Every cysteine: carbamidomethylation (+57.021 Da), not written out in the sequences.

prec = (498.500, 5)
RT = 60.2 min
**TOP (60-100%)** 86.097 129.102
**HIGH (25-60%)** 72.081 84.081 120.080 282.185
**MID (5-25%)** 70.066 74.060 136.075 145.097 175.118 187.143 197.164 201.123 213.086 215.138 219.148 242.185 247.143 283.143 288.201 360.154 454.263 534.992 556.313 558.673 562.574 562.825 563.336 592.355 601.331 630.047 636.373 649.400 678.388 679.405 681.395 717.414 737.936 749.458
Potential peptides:
* KLPDFLTAKLNAEKLKDFKIR - almost certain, 99%
Modified residues: none | Formula: C116H194N30O30 | Calculated mass: 2487.4577 Da | Matched intensity: 60% | Cleavages seen: 13 of 20 | Source protein: Apoptosis inhibitor 5 (API5, Q9BZZ5) | Position in protein: 356-376 | Taxon: Homo sapiens | Precursor neutral mass: 2487.464 Da
Marked peaks: 70.066 imm(P) | 74.060 imm(T) | 84.081 imm(K-NH3) | 86.097 imm(L/I) | 120.080 imm(F) | 175.118 y1 | 187.143 int(LT-CO) | 213.086 int(PD) | 215.138 int(LT) | 242.185 b2 | 282.185 y4 2+ | 288.201 y2 | 360.154 int(PDF) | 454.263 b4 | 534.992 y13 3+ | 558.673 y14 3+ | 592.355 y15 3+ | 601.331 b5 | 630.047 y16 3+ | 678.388 y5 | 681.395 y11 2+ | 717.414 y18 3+ | 737.936 y12 2+

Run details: Species of origin: Homo sapiens. Recorded for this sample: strain: U2OS; material: cells; method: SILAC labelling, Q Exactive. Protease: trypsin. Which fragmentation method? HCD.